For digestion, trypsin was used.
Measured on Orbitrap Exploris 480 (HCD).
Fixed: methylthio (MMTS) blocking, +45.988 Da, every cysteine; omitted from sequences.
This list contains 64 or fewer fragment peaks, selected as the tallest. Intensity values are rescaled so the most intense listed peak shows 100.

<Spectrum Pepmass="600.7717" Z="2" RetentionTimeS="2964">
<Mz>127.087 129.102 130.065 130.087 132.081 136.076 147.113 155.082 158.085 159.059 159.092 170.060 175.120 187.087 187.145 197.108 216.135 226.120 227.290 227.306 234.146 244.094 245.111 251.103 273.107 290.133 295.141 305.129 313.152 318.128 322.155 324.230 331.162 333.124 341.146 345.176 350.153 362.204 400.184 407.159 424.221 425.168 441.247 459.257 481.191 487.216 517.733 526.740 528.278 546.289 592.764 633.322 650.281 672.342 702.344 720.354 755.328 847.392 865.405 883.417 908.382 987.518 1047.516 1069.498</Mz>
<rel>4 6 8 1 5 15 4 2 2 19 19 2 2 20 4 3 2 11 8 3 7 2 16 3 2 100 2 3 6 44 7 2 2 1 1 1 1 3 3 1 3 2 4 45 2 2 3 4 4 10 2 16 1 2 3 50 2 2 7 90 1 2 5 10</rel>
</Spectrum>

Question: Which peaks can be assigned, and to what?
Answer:
147.113 → y1 +K
234.146 → y2 +S
362.204 → y3 +Q
459.257 → y4 +P
546.289 → y5 +S
633.322 → y6 +S
720.354 → y7 +S
883.417 → y8 +Y
1069.498 → y9 +W
318.128 → b2 +MW
481.191 → b3 +Y
129.102 → y1-H2O
130.087 → y1-NH3
216.135 → y2-H2O
345.176 → y3-NH3
441.247 → y4-H2O
528.278 → y5-H2O
702.344 → y7-H2O
865.405 → y8-H2O
526.740 → y9-NH3++
290.133 → a2
226.120 → int. PQ
251.103 → int. YS
295.141 → int. SPQ-H2O
313.152 → int. SPQ
322.155 → int. WY-CO
350.153 → int. WY
400.184 → int. SSPQ
425.168 → int. YSSS
136.076 → immonium Y
159.092 → immonium W

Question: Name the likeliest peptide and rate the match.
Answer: MWYSSSPQSK
Probability: 99%

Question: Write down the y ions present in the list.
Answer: y1, y2, y3, y4, y5, y6, y7, y8 and y9.

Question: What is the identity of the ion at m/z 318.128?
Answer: m/z 318.128 = b2; the first 2 residues (MW), charge 1+.

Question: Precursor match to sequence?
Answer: The computed m/z is 600.7713; the error is therefore +0.6 ppm.

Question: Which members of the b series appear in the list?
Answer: b2 and b3.